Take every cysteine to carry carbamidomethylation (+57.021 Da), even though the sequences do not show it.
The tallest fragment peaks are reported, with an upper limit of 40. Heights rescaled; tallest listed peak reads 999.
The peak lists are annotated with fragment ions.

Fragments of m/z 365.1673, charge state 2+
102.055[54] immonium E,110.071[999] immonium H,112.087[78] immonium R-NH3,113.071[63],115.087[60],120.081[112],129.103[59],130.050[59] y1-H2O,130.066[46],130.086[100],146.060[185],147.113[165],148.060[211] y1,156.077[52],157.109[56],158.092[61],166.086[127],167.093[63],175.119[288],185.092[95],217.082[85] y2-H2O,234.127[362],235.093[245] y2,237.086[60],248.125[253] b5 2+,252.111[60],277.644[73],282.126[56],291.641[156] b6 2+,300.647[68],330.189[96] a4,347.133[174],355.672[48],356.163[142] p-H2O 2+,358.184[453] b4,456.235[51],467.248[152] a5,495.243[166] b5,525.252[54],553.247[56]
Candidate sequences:
- RGSGHSE - moderate, 80%
- something else - very low, 20%

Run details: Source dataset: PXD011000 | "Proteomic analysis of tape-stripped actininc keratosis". The sample material stems from Homo sapiens. The sample: material: skin stratum corneum (tape strip); clinical group: actinic keratosis lesion. Proteins were digested with trypsin. Instrument = Q Exactive; fragmentation = HCD.